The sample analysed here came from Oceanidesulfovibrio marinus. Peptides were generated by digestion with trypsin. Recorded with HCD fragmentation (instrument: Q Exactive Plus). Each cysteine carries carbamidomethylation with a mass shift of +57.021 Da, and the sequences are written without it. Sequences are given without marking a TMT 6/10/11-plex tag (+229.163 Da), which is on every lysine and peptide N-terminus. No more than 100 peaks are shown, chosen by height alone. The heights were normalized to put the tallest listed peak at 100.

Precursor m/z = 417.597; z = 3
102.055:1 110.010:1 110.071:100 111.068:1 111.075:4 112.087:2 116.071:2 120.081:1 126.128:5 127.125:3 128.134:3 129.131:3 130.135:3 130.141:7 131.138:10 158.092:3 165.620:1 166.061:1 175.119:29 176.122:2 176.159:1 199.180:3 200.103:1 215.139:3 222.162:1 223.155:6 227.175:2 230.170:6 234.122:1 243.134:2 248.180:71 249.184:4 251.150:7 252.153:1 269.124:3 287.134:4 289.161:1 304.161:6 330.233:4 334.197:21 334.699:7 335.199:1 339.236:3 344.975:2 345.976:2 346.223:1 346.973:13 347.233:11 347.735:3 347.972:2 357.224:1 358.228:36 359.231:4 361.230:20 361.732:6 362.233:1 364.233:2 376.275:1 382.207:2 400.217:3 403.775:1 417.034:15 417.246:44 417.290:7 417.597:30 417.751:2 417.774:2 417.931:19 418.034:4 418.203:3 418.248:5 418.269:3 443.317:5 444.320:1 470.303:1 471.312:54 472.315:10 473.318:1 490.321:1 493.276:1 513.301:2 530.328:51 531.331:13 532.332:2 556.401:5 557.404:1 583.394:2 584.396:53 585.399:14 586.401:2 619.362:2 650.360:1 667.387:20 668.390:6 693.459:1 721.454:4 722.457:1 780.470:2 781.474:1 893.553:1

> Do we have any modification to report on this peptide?
No, none to report.

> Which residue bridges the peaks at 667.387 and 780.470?
The peaks are 113.083 apart, matching leucine or isoleucine (L/I) with residue mass 113.084.

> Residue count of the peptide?
8 residues long.

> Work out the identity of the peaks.
y1 at 175.119 | y2 at 304.161 | y4 at 530.328 | y5 at 667.387 | y5^2 at 334.197 | y6 at 780.470 | y7 at 893.553 | b1 at 358.228 | b2 at 471.312 | b3 at 584.396 | b4 at 721.454 | b4^2 at 361.230 | y1-NH3 at 158.092 | y2-NH3 at 287.134 | y3-NH3 at 400.217 | y4-NH3 at 513.301 | y5-NH3 at 650.360 | a1 at 330.233 | a2 at 443.317 | a3 at 556.401 | a4 at 693.459 | parent^3 at 417.597 | LL-CO internal at 199.180 | LE-CO internal at 215.139 | LH-CO internal at 223.155 | LL internal at 227.175 | LE internal at 243.134 | LH internal at 251.150 | LLH internal at 364.233 | HLLE internal at 493.276 | imm. E at 102.055 | imm. H at 110.071 | imm. R-NH3 at 112.087 | whole tag at 230.170 | reporter ion at 126.128 | reporter ion at 127.125 | reporter ion at 128.134 | reporter ion at 129.131 | reporter ion at 130.135 | reporter ion at 130.141 | reporter ion at 131.138 | imm. H isotope at 111.075 | y1 isotope at 176.122 | LH internal isotope at 252.153 | y5^2 isotope at 334.699 | y5^2 2nd isotope at 335.199 | b1 isotope at 359.231 | b4^2 isotope at 361.732 | b4^2 2nd isotope at 362.233 | parent^3 isotope at 417.931 | a2 isotope at 444.320 | b2 isotope at 472.315 | b2 2nd isotope at 473.318 | y4 isotope at 531.331 | y4 2nd isotope at 532.332 | a3 isotope at 557.404 | b3 isotope at 585.399 | b3 2nd isotope at 586.401 | y5 isotope at 668.390 | b4 isotope at 722.457 | y6 isotope at 781.474

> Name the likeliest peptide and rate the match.
QLLHLLER (confidence 99%)

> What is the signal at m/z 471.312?
m/z 471.312 is b2: the first 2 residues (QL), charge 1+.

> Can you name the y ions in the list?
y1, y2, y4, y5, y6 and y7.

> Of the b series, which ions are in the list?
b1, b2, b3 and b4.

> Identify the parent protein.
Glycosyltransferase (E8L03_02995, A0ABX6NDX1), residues 72 to 79 (other genes whose proteins hold it: 1).